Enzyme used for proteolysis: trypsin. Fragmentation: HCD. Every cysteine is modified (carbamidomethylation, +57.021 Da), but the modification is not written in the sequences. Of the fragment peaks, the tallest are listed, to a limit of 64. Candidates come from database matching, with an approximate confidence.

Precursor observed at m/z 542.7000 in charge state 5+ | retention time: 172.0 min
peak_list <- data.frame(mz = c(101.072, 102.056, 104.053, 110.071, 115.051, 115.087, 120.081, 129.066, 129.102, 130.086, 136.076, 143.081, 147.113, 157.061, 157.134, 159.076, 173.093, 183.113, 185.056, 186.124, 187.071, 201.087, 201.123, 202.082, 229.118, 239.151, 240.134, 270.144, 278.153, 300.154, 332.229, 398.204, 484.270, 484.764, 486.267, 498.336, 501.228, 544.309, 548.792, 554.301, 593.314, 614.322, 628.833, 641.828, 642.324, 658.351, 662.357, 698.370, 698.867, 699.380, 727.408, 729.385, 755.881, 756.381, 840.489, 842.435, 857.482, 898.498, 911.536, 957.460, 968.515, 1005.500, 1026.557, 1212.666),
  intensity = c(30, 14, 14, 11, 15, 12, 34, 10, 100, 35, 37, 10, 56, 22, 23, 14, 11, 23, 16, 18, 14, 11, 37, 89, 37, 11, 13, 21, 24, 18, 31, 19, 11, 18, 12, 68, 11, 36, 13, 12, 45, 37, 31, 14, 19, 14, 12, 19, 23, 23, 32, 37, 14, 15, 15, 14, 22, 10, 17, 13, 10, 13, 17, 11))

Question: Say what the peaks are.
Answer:
129.10  y1-H2O
202.08  b2
147.11  y1
593.31  y11++
201.12  int(LS)
729.39  y7
229.12  int(ID)
544.31  y5
130.09  y1-NH3
628.83  y12++
332.23  y3
101.07  Imm-Q
699.38  y19+++
183.11  int(LS-H2O)
857.48  y8
398.20  int(PDGK)
484.76  y9-NH3++
300.15  int(IDA)
186.12  int(GK)
1026.56  b19++
185.06  b2-NH3
658.35  y6
102.06  Imm-E
187.07  int(DA)
159.08  int(DA-CO)
548.79  y10-H2O++
486.27  int(SRLE)
115.09  int(AA-CO)
484.27  y9-H2O++
1212.67  b11
201.09  int(AE)
501.23  b5
173.09  int(AE-CO)
968.52  y9-NH3
143.08  int(AA)

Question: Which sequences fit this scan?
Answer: SNIDALLSRLEQIAAEQKANPDGKK
Posterior probability: 0.90